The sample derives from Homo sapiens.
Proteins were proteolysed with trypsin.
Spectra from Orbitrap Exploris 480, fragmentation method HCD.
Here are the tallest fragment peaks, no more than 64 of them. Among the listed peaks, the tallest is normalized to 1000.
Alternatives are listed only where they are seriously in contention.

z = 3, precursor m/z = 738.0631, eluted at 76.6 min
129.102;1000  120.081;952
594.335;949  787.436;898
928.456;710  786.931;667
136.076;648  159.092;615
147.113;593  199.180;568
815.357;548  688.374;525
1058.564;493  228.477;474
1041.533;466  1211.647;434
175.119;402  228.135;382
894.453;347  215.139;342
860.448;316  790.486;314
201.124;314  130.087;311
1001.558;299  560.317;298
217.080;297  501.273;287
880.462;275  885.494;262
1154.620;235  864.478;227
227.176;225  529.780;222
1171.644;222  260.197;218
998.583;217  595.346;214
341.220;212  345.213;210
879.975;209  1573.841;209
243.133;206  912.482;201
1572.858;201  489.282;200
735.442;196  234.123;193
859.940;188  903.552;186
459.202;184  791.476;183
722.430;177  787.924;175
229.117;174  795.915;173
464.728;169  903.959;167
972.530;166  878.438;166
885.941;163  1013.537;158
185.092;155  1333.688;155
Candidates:
1. SARDEQGALLLGHELQSFLK [99%]
Theoretical neutral mass: 2211.1648 Da
Error: +1.2 ppm
Share of listed intensity explained: 41%
From protein: HMG domain-containing protein 4 (HMGXB4, Q9UGU5)
Residues: 227-246
Neutral mass: 2211.167 Da
Fragment matches:
129.102;1000(y1-H2O)  120.081;952(Imm-F)
594.335;949(n/a)  787.436;898(n/a)
928.456;710(b9)  786.931;667(n/a)
136.076;648(n/a)  159.092;615(n/a)
147.113;593(y1)  199.180;568(n/a)
815.357;548(b8)  688.374;525(n/a)
1058.564;493(y9)  228.477;474(n/a)
1041.533;466(b10)  1211.647;434(b12)
175.119;402(n/a)  228.135;382(n/a)
894.453;347(b17-H2O++)  215.139;342(n/a)
860.448;316(b16++ isotope)  790.486;314(n/a)
201.124;314(n/a)  130.087;311(y1-NH3)
1001.558;299(y8)  560.317;298(n/a)
217.080;297(n/a)  501.273;287(y8++)
880.462;275(n/a)  885.494;262(n/a)
1154.620;235(b11)  864.478;227(y7)
227.176;225(n/a)  529.780;222(y9++)
1171.644;222(y10)  260.197;218(y2)
998.583;217(n/a)  595.346;214(n/a)
341.220;212(n/a)  345.213;210(n/a)
879.975;209(n/a)  1573.841;209(n/a)
243.133;206(n/a)  912.482;201(n/a)
1572.858;201(n/a)  489.282;200(n/a)
735.442;196(y6)  234.123;193(n/a)
859.940;188(b16++)  903.552;186(n/a)
459.202;184(n/a)  791.476;183(n/a)
722.430;177(n/a)  787.924;175(n/a)
229.117;174(n/a)  795.915;173(b15++)
464.728;169(b9++)  903.959;167(n/a)
972.530;166(n/a)  878.438;166(n/a)
885.941;163(n/a)  1013.537;158(a10)
185.092;155(n/a)  1333.688;155(n/a)